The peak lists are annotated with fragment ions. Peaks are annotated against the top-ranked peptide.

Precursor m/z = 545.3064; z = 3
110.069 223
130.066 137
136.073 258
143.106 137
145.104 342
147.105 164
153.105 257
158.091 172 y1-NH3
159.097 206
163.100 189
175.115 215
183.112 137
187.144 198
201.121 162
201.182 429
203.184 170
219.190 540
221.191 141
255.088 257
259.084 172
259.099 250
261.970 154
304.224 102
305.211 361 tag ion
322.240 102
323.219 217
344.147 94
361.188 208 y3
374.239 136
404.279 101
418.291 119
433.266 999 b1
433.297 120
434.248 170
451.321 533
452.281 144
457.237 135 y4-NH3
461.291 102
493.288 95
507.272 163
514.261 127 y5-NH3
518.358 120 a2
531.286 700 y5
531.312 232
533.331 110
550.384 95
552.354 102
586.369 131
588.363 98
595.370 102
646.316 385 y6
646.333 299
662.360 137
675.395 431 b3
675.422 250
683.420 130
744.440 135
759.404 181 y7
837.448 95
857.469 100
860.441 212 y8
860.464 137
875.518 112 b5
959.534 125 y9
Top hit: [iTRAQ8plex]-QLEVTIN[Deamidated]GIGER (very strong)
Formula: C63[13C]7H120N19[15N]O24 | Precursor error: -1.0 ppm

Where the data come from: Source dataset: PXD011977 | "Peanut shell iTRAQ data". Organism: Arachis hypogaea. Sample details: run type: fraction series; material: shell; extract: high-pH reversed-phase peptide fraction; itraq channels: mixed treatment conditions. Protease used: trypsin. The spectra were recorded on TripleTOF 5600.